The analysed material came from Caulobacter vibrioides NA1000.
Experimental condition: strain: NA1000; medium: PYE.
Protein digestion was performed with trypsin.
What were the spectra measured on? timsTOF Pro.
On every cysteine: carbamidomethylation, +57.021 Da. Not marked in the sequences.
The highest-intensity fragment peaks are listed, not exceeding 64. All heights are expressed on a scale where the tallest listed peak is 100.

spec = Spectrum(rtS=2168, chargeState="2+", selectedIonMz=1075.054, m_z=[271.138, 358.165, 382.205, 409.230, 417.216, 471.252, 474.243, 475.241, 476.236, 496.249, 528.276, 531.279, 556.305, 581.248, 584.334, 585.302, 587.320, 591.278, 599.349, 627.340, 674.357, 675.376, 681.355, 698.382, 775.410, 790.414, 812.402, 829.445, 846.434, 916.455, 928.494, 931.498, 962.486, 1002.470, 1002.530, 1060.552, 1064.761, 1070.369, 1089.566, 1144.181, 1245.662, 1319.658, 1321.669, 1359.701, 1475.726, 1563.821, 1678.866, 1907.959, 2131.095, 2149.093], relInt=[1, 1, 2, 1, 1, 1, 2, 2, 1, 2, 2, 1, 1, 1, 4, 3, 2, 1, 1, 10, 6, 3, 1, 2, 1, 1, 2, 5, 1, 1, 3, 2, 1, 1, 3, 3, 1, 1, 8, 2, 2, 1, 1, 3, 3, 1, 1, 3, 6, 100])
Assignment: GAISAAGVYNGVSATGVSIGAGGGR, 99%
Mods: none; Elemental formula: C90H149N29O32; Calculated mass: 2148.0923 Da; Matched intensity: 75%; Organism: Caulobacter vibrioides; Observed mass: 2148.093 Da; Residues whose order the peaks leave open: G1-I3, S4-A6, G11-V12, G16-V17, A21-R25
Identified fragments:
271.138: internal-NGV
382.205: b5-H2O
417.216: y5
471.252: b6
474.243: y6
528.276: b7
587.320: y7
599.349: a8
627.340: b8
674.357: y8
790.414: b9
931.498: y11
1002.530: y12
1060.552: b12
1089.566: y13
1245.662: y15
1319.658: b15
1359.701: y16
1475.726: b17
1678.866: y19
1907.959: y22
2149.093: parent